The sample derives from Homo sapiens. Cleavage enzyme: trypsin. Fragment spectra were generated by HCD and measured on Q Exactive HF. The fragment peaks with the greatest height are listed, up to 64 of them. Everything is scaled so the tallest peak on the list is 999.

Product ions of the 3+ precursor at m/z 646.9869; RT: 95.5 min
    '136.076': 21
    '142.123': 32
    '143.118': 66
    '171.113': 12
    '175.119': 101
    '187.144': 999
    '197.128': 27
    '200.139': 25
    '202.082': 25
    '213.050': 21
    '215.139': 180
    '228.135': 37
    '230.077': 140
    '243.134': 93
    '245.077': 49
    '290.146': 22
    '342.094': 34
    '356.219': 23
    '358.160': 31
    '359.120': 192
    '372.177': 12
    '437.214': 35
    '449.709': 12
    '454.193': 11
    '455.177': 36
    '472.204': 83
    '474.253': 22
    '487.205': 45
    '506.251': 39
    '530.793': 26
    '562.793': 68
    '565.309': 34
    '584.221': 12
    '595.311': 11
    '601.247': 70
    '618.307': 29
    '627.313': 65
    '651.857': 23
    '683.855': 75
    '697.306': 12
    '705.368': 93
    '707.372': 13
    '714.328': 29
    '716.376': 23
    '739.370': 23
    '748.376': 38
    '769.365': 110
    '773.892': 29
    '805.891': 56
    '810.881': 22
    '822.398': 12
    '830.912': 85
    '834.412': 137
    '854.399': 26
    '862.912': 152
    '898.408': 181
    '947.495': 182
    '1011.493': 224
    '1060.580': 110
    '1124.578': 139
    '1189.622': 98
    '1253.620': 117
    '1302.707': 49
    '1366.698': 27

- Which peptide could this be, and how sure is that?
  TLNDELEIIEGM[+15.9949]KFDR
Certainty: high

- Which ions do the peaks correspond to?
  a2 187.144, y8 1011.493, internal-NDE 359.120, y8-CH4SO 947.495, y7 898.408, b2 215.139, y14^2+ 862.912, internal-ND 230.077, y9 1124.578, y7-CH4SO 834.412, y10 1253.620, y9-CH4SO 1060.580, y6 769.365, y1 175.119, y10-CH4SO 1189.622, y6-CH4SO 705.368, internal-EL 243.134, y14-CH4SO^2+ 830.912, internal-LNDE 472.204, y11^2+ 683.855, y9^2+ 562.793, y10^2+ 627.313, y13^2+ 805.891, internal-DE 245.077, y11-CH4SO 1302.707, internal-DELE 487.205, y8^2+ 506.251, y12^2+ 748.376, internal-LN 228.135, y3 437.214, y4 565.309, internal-DEL 358.160, y10-H2O^2+ 618.307, y13-CH4SO^2+ 773.892, b2-H2O 197.128, y11 1366.698, y9-CH4SO^2+ 530.793, y14-NH3^2+ 854.399, internal-LN-CO 200.139, internal-ND-CO 202.082, y12-H2O^2+ 739.370, y11-CH4SO^2+ 651.857, y12-CH4SO^2+ 716.376, internal-LEI 356.219, y2 290.146, y8-CH4SO^2+ 474.253, internal-ELE 372.177, y7^2+ 449.709, y10-CH4SO^2+ 595.311